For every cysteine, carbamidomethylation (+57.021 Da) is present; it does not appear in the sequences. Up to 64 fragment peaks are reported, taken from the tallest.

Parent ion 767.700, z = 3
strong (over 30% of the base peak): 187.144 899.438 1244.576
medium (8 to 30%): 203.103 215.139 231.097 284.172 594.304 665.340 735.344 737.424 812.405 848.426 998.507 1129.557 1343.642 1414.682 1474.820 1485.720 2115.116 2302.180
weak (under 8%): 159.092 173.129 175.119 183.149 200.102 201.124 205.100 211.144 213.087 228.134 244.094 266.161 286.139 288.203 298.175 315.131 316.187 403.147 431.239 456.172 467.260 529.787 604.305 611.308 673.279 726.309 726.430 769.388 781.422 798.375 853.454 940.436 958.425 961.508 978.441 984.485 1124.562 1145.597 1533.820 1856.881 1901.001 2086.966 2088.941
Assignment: TITEGDAQAAVDMVSFAYFHK, secure, 99%
Molecular formula: C103H153N25O33S | Calculated monoisotopic mass: 2300.0783 Da | Matched intensity: 66% | Protein match: DNA replication licensing factor MCM3 (NEMVEDRAFT_v1g215383, A7SPE9) | Protein positions: 632-652 | Organism: Nematostella vectensis
Annotation:
284.17	y2 +HK
431.24	y3 +F
594.30	y4 +Y
665.34	y5 +A
812.41	y6 +F
899.44	y7 +S
998.51	y8 +V
1129.56	y9 +M
1244.58	y10 +D
1343.64	y11 +V
1414.68	y12 +A
1485.72	y13 +A
2086.97	y19
215.14	b2 +TI
316.19	b3 +T
266.16	y2-H2O
298.18	b3-H2O
940.44	b10-H2O
187.14	a2
200.10	internal-AQ
203.10	internal-TE-CO
213.09	internal-TE-H2O
231.10	internal-TE
244.09	internal-GDA
286.14	internal-AVD
315.13	internal-DAQ
403.15	internal-TEGD

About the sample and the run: Sampled organism(s): Nematostella vectensis. Cleaved with trypsin. The instrument in this experiment was Q Exactive. Fragments with a clear isotope pattern were recalculated as singly charged ions.